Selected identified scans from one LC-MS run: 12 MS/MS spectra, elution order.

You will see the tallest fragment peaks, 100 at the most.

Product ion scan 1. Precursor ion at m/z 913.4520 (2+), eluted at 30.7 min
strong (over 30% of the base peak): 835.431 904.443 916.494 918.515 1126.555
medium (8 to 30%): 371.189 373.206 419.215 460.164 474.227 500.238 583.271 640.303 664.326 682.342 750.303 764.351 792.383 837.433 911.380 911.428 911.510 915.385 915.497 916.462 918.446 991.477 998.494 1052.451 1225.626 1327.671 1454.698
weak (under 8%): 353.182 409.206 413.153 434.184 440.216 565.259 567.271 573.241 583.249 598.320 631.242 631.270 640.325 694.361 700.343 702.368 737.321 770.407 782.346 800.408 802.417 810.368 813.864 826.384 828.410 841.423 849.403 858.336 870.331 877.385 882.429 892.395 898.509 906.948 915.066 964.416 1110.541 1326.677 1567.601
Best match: ELQETVQYPVEHPEK
Estimated confidence: 99%
Precursor error: +0.0 ppm
Identified fragments:
353.182  b3-H2O+
371.189  b3+
373.206  y3+
409.206  y7-H2O++
500.238  b4+
583.271  b5-H2O+
682.342  b6-H2O+
700.343  b6+
792.383  y13++
828.410  b7+
835.431  y7+
904.443  precursor-H2O++
991.477  b8+
998.494  y8+
1126.555  y9+
1225.626  y10+
1326.677  y11+

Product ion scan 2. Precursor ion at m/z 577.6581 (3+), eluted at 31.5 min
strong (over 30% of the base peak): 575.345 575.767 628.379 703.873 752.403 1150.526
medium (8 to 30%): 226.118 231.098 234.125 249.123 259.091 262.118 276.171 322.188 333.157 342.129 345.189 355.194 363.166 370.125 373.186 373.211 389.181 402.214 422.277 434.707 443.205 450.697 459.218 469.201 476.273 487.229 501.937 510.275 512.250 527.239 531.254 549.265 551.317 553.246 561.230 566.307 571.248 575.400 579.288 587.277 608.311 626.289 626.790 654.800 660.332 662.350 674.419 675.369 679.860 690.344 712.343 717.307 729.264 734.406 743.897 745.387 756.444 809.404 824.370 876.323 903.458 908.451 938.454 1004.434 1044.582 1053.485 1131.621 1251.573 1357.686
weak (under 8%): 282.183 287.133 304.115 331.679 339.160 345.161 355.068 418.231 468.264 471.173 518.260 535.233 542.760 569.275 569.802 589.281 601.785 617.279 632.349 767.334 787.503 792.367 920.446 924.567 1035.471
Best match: VKPGAFSPGRPTEFLK
Estimated confidence: 90%
Precursor error: +0.5 ppm
Identified fragments:
501.937  y14+++
566.307  y10++
675.369  y12++
703.873  y13++
734.406  y6+
743.897  y14-NH3++
752.403  y14++
1044.582  y9+
1131.621  y10+

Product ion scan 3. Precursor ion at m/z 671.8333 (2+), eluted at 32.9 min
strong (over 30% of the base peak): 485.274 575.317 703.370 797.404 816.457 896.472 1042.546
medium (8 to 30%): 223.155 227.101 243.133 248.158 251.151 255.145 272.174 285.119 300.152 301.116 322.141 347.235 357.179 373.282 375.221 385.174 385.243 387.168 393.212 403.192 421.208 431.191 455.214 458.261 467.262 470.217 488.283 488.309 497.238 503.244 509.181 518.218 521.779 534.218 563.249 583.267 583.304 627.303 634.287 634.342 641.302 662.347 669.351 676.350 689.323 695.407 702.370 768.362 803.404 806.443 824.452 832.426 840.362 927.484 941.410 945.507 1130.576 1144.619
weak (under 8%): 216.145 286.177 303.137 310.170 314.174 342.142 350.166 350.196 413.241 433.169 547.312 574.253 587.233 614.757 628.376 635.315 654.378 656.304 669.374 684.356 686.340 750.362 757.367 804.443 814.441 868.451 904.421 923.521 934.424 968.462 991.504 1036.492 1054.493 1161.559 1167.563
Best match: DANPELQSAEIR
Estimated confidence: 99%
Precursor error: -0.3 ppm
Identified fragments:
301.116  b3+
488.283  y4+
521.779  y9++
575.317  y5+
686.340  y6-NH3+
703.370  y6+
768.362  b7+
816.457  y7+
927.484  y8-H2O+
945.507  y8+
1042.546  y9+

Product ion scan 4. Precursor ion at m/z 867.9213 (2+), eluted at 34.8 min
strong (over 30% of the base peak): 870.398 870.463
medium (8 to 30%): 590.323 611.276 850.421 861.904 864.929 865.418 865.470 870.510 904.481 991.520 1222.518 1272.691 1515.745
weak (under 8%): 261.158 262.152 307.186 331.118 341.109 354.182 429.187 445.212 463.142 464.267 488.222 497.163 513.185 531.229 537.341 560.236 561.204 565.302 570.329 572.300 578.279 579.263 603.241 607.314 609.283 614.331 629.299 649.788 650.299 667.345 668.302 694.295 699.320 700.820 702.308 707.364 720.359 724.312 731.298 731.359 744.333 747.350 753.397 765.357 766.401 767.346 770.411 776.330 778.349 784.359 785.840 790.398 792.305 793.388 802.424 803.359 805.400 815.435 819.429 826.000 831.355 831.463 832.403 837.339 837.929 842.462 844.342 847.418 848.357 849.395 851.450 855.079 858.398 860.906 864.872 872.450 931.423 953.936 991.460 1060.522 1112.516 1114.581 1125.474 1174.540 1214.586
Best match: AM[+15.9949]DEPLASTNVGATVSR
Estimated confidence: 90%
Precursor error: +1.5 ppm
Identified fragments:
262.152  y2+
463.142  b4+
590.323  y6+
744.333  b7+
803.359  a8+
831.355  b8+
832.403  y16++
904.481  y9+
991.520  y10+
1272.691  y13+

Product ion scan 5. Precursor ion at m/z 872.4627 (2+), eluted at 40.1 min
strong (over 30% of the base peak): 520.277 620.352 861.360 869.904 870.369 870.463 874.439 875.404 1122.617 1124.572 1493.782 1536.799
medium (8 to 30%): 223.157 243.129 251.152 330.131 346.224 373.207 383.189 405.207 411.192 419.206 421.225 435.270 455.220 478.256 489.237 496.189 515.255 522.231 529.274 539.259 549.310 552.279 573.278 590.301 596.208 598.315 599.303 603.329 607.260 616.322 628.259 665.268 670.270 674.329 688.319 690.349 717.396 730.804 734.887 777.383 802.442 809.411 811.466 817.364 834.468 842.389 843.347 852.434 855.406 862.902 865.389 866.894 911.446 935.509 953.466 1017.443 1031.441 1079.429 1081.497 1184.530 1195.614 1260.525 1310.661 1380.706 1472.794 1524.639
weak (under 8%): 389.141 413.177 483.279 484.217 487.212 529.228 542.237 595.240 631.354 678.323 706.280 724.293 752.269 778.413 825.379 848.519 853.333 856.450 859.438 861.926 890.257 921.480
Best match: HILANAPFAPSSVTYR
Estimated confidence: 90%
Precursor error: +0.3 ppm
Identified fragments:
223.157  a2+
251.152  b2+
346.224  b3-H2O+
421.225  y3-H2O+
435.270  b4+
549.310  b5+
598.315  y11++
603.329  b6-NH3+
620.352  b6+
717.396  b7+
809.411  y7+
935.509  b9+
1124.572  y10+
1195.614  y11+
1380.706  y13+
1493.782  y14+

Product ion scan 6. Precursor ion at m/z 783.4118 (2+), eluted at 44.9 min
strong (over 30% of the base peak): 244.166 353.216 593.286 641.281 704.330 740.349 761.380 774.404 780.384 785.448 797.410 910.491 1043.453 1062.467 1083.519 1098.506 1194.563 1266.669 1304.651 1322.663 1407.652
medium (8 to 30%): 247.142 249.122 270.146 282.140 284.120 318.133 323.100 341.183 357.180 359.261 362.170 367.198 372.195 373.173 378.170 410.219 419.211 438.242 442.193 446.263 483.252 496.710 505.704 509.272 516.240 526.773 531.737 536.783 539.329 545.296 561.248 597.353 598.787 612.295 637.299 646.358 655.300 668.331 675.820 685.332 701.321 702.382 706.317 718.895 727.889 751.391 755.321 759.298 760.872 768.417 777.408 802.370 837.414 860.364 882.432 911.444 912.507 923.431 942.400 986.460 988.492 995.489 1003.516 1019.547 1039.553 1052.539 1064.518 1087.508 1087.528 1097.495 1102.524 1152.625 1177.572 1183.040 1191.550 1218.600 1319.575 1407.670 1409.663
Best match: EGLGGLELLHTSDPK
Estimated confidence: 99%
Precursor error: -0.4 ppm
Identified fragments:
244.166  y2+
282.140  b3-H2O+
341.183  y3-H2O+
357.180  b4+
509.272  b6-H2O+
718.895  y14++
751.391  b8-H2O+
774.404  precursor-H2O++
780.384  y7-NH3+
797.410  y7+
910.491  y8+
1019.547  b10+
1039.553  y9+
1152.625  y10+
1266.669  y12+
1304.651  b13-H2O+
1322.663  b13+
Probably co-isolated: FVDISKEDLELGDEDEVKDR/3 at m/z 784.38, with b2+ 247.142, b3+ 362.170, y5+ 646.358, y6+ 761.380, y9+ 1062.467

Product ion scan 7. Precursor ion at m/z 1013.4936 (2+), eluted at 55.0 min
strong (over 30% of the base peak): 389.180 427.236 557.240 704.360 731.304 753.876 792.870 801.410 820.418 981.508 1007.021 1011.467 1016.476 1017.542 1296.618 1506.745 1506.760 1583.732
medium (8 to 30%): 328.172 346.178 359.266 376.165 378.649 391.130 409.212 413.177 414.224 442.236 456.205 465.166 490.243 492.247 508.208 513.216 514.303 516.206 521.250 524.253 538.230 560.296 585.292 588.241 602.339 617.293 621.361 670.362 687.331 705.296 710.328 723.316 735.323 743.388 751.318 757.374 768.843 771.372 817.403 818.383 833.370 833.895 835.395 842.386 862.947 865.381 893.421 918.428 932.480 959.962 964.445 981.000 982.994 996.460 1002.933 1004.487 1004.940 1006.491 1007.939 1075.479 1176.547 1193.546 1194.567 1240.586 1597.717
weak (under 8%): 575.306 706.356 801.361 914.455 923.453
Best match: FGVSEPISM[+15.9949]GGPTEFDVIK
Estimated confidence: 90%
Precursor error: -1.9 ppm
Identified fragments:
359.266  y3+
617.293  b6+
621.361  y5+
753.876  y14++
817.403  b8+
964.445  b9+
1004.487  precursor-H2O++
1296.618  y12+
1506.745  y14+

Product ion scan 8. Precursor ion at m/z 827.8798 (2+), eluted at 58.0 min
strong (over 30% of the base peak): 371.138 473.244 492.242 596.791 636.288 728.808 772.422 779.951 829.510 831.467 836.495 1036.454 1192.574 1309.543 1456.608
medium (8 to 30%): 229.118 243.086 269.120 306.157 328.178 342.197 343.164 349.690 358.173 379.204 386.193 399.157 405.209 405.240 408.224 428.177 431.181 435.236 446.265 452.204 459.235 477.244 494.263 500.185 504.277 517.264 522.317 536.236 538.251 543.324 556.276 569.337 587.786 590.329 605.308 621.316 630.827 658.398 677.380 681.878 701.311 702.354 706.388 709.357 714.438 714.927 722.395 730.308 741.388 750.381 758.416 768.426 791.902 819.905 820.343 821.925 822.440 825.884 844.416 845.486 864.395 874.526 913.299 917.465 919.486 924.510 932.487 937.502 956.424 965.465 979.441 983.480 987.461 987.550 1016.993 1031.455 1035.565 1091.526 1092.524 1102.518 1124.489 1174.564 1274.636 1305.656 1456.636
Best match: VVFGESGDDLGSWMR
Estimated confidence: 90%
Precursor error: -0.4 ppm
Identified fragments:
306.157  y2+
492.242  y3+
636.288  y5+
728.808  y13++
864.395  y7+
1036.454  y9+
1309.543  y12+
1456.608  y13+

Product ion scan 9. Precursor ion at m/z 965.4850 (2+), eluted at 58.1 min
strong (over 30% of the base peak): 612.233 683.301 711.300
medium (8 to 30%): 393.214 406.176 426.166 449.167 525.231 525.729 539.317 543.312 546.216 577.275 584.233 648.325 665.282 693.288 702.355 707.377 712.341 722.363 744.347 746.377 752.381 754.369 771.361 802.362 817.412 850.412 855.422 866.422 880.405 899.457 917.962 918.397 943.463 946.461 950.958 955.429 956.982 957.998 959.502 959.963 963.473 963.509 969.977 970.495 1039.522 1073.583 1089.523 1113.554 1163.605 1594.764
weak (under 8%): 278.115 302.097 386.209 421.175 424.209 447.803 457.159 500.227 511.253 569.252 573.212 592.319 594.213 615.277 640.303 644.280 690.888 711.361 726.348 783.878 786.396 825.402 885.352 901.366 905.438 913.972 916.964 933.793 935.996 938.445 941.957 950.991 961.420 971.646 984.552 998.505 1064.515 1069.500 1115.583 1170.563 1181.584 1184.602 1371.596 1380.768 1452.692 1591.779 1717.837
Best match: LPQGDQLFVDAPEMIEK
Estimated confidence: 90%
Precursor error: +0.0 ppm
Identified fragments:
511.253  b5+
746.377  y6+
752.381  b7+
817.412  y7+
899.457  b8+
956.982  precursor-NH3++
1113.554  b10+
1184.602  b11+
1591.779  y14+

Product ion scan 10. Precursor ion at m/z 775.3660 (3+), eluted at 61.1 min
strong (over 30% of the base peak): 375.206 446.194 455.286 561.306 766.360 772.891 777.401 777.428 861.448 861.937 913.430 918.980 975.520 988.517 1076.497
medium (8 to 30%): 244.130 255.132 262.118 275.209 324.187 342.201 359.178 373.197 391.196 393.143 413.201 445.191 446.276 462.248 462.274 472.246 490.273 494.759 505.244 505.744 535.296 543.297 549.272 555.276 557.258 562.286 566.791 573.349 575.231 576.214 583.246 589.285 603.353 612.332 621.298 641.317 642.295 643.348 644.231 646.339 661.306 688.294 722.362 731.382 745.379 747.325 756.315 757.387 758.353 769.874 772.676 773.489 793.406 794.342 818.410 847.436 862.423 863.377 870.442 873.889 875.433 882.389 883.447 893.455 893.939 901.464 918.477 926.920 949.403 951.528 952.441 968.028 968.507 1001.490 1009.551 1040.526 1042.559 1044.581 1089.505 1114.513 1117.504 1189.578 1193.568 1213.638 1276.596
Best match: FNIVSPGADM[+15.9949]SIYFPYTEEK
Estimated confidence: 90%
Precursor error: +1.9 ppm
Identified fragments:
262.118  b2+
375.206  b3+
543.297  b5-H2O+
561.306  b5+
641.317  b6-NH3+
766.360  y6+
873.889  y15-NH3++
882.389  y15++
883.447  b9-H2O+
913.430  y7+
1076.497  y8+
1117.504  b11-H2O+
1189.578  y9+
1276.596  y10+

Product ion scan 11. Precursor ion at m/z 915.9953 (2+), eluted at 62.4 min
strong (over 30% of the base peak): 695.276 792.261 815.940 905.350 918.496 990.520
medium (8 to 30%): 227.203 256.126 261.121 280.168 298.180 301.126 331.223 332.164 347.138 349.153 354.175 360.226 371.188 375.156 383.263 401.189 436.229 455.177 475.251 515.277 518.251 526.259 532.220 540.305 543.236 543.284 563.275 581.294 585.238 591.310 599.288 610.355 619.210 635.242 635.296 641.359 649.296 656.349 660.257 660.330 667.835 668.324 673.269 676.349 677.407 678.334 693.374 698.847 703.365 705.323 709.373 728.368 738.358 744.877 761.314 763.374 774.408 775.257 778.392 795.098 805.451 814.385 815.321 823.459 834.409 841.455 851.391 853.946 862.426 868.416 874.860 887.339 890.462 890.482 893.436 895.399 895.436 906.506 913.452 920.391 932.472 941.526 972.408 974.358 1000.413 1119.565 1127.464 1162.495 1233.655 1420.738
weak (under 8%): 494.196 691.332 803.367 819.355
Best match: ISPLSTLEPSFDALNVK
Estimated confidence: 90%
Precursor error: -0.8 ppm
Identified fragments:
280.168  b3-H2O+
298.180  b3+
360.226  y3+
641.359  y6-H2O+
815.940  y15++
823.459  b8-H2O+
841.455  b8+
990.520  y9+
1119.565  y10+
1420.738  y13+

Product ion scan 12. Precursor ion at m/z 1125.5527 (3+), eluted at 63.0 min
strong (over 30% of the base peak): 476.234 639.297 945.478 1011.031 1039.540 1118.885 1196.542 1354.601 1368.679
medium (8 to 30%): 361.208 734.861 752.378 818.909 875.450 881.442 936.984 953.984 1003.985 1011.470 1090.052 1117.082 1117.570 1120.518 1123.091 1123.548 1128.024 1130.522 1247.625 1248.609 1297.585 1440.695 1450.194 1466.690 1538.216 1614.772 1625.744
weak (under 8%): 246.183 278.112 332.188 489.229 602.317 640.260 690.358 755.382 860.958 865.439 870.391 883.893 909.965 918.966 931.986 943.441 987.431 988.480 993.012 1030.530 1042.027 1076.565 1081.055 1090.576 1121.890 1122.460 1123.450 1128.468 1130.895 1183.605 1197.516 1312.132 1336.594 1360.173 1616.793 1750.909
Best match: STNVEVIQHGAC[+57.0215]LGLGLSALGTADEEIYDDVK
Estimated confidence: 90%
Precursor error: +0.4 ppm
Identified fragments:
246.183  y2+
361.208  y3+
476.234  y4+
639.297  y5+
752.378  y6+
818.909  b16++
875.450  b17++
881.442  y7+
909.965  b18-H2O++
918.966  b18++
945.478  b19-H2O++
1011.031  b20++
1030.530  b21-H2O++
1039.540  b21++
1081.055  b22-H2O++
1090.052  b22++
1117.082  b23-NH3++
1196.542  y10+
1247.625  b25++
1297.585  y11+
1312.132  b26++
1336.594  y12-H2O+
1354.601  y12+
1360.173  b27-NH3++
1368.679  b27++
1450.194  b28++
1466.690  b14+
1614.772  b31++
1625.744  y15+

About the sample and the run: The sample under study is from Arabidopsis thaliana. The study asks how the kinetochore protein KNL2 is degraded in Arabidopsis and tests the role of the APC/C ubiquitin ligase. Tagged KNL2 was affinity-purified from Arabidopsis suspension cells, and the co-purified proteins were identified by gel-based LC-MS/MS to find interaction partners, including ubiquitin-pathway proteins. Sample conditions: extract: IgG bead affinity purification, in-gel tryptic digest. The proteins underwent trypsin digestion. The instrument in this experiment was maXis.